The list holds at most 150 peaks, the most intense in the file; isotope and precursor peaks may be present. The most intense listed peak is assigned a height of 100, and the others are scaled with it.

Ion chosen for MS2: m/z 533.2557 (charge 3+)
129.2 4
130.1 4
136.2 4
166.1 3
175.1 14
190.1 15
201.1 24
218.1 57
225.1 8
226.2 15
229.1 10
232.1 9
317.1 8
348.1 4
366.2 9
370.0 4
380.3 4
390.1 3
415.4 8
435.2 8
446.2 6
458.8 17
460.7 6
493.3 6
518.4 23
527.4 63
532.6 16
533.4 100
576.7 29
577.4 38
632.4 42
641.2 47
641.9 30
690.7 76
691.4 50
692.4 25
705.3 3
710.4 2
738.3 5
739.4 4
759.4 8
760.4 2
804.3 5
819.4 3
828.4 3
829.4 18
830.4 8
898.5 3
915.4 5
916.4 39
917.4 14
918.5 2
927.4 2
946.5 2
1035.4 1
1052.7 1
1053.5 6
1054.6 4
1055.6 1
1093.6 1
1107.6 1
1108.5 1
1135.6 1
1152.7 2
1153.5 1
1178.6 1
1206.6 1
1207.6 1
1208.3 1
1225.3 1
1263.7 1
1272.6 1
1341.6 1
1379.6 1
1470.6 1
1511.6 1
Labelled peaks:
y1 175.1
y3 435.2
y5 577.4
y6 692.4
y7 829.4
y7(2+) 415.4
y8 916.4
y8(2+) 458.8
y9 1053.5
y10 1152.7
y10(2+) 576.7
y11(2+) 641.2
y12(2+) 690.7
b2 218.1
b3 317.1
b4 446.2
y8-H2O 898.5
y9-H2O(2+) 518.4
y11-H2O(2+) 632.4
a2 190.1
y7+i 830.4
y8+i 917.4
y9+i 1054.6
y10+i 1153.5
Suggested sequence: GC[+57.0215]VEVHSHN[+0.9840]AAFIR - 95%
Formula: C68H104N22O21S | Theoretical neutral mass: 1596.7467 Da | Error: -0.9 ppm | Intensity explained: 54% | Backbone bonds with an ion: 10 of 13 | Neutral mass: 1596.745 Da | Order not fixed by the main ion series: G1-C2, F12-I13

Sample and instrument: Taxonomy: Danio rerio. The sample: material: extracellular vesicles. The proteins underwent trypsin digestion. Note that the data were acquired on LTQ Orbitrap with HCD fragmentation. Fragment masses are of low resolution, good to about 0.5 m/z.